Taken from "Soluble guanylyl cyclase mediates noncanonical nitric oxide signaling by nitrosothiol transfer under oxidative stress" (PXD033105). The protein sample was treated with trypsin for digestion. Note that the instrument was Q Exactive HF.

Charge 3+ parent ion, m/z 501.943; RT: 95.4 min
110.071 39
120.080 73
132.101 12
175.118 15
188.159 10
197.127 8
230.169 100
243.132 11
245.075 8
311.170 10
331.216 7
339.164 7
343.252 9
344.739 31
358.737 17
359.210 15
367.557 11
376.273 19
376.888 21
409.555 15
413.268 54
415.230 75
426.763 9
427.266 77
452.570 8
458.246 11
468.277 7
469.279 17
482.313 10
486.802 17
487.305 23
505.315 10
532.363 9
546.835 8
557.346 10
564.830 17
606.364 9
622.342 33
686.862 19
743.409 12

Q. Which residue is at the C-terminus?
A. Leucine or isoleucine (L/I).

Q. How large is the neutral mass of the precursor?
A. Applying (m/z − 1.00728) × 3 yields 1502.807 Da.

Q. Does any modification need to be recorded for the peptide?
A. Yes: a TMT 6/10/11-plex tag on the N-terminus and a TMT 6/10/11-plex tag on K2.

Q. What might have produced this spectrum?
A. [+229.1629]-EK[+229.1629]HFQDEL (98%)

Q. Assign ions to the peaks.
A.
110.071	immonium H
120.080	immonium F
132.101	y1
230.169	cleaved tag
243.132	y2-H2O
331.216	a1
358.737	b2 2+
359.210	b1
427.266	b3 2+
564.830	b5 2+
622.342	b6 2+
686.862	b7 2+

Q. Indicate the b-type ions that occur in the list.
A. b1, b2, b3, b5, b6 and b7.

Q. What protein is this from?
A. Thioredoxin domain-containing protein 12 (Txndc12, Q9CQU0, Mus musculus), residues 163 to 170; the same sequence is also encoded elsewhere (other genes: 1).

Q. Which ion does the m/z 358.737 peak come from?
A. mz=358.737; ion=b2 2+; description=the first 2 residues (EK), charge 2+

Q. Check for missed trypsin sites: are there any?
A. Count: 1. Location: after K2.